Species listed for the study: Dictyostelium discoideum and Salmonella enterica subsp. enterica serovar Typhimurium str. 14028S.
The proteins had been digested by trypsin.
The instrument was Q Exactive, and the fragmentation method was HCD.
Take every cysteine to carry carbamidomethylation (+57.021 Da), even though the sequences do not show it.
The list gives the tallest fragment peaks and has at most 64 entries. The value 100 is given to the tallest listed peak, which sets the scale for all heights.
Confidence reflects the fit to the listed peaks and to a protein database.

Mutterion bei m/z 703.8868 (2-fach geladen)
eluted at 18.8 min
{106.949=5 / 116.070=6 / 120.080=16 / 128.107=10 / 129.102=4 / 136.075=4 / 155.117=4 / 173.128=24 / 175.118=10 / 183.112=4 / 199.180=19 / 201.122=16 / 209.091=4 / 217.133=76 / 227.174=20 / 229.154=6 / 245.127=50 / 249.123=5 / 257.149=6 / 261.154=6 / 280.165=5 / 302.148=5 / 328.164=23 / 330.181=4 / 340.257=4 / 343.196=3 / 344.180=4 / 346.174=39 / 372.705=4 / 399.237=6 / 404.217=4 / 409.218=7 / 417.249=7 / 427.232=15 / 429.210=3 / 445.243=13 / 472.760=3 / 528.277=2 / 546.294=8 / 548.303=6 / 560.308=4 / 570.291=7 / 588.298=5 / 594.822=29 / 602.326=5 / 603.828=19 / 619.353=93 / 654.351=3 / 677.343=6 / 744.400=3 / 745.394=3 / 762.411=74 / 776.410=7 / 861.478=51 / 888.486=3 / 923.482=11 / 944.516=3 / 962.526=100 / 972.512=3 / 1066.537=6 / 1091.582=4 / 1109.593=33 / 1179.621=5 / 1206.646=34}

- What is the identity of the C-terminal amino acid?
  The residue is arginine (R).

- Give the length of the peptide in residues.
  The peptide has 12 residues.

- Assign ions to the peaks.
  * 175.118 = y1 +R
* 409.218 = y3 +SF
* 619.353 = y5 +PI
* 762.411 = y6 +E[Methyl]
* 861.478 = y7 +V
* 962.526 = y8 +T
* 1109.593 = y9 +F
* 1206.646 = y10 +P
* 603.828 = y10^2
* 654.351 = y11^2 +T
* 201.122 = b2 +VT
* 445.243 = b4 +PF
* 546.294 = b5 +T
* 602.326 = y5-NH3
* 744.400 = y6-H2O
* 372.705 = y6-H2O^2
* 944.516 = y8-H2O
* 472.760 = y8-H2O^2
* 1091.582 = y9-H2O
* 594.822 = y10-H2O^2
* 183.112 = b2-H2O
* 280.165 = b3-H2O
* 427.232 = b4-H2O
* 528.277 = b5-H2O
* 173.128 = a2
* 417.249 = a4
* 217.133 = internal PF-CO
* 245.127 = internal PF
* 249.123 = internal FT
* 328.164 = internal TPF-H2O
* 344.180 = internal TVE[Methyl]
* 346.174 = internal TPF
* 588.298 = internal PFTVE[Methyl]
* 120.080 = imm F

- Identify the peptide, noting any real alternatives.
  1) VTPFTVE[Methyl]PISFR	90%

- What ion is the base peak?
  The signal at m/z 962.526 is annotated y8: the last 8 residues (TVEPISFR), charge 1+.

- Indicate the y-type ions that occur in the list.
  y1, y3, y5, y6, y7, y8, y9, y10 and y11.